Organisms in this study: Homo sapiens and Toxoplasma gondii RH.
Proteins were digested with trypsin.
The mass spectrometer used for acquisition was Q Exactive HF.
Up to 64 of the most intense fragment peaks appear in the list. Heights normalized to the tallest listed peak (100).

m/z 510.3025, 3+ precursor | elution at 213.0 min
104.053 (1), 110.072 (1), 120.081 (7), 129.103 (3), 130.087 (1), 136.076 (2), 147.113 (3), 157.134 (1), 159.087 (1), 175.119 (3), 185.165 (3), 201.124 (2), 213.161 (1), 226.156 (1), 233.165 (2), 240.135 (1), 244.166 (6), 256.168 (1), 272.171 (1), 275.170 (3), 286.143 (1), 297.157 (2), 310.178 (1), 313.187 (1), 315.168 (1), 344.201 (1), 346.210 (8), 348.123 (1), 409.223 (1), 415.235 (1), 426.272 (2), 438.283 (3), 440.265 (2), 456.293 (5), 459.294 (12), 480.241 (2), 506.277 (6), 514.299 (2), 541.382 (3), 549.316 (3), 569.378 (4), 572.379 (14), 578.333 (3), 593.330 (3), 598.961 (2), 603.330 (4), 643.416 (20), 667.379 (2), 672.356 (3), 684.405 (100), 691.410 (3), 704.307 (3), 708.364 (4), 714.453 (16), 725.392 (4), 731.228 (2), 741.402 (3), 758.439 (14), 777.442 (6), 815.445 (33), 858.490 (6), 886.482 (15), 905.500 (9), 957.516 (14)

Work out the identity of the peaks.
{"y1": 147.113, "y3": 275.170, "y4": 346.210, "y5": 459.294, "y6": 572.379, "y7": 643.416, "y8": 714.453, "b4": 456.293, "b5": 569.378, "b6": 684.405, "b7": 815.445, "b8": 886.482, "b9": 957.516, "y1-H2O": 129.103, "y1-NH3": 130.087, "y2-NH3": 201.124, "b4-H2O": 438.283, "b6-NH3": 667.379, "a5": 541.382, "a8": 858.490, "VI-CO internal": 185.165, "VI internal": 213.161, "AAL internal": 256.168, "IAGA internal": 313.187, "Imm-M": 104.053}

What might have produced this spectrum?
{"RVISLDMAALIAGAK": "99%"}

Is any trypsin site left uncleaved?
No cut occurred after R1, so the count is 1.

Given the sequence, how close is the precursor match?
theoretical_mz=510.3008; error=+3.3 ppm.

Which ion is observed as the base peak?
The peak at m/z 684.405 is assigned to b6, which represents the first 6 residues (RVISLD), charge 1+.

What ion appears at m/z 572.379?
The signal at m/z 572.379 is annotated y6: the last 6 residues (LIAGAK), charge 1+.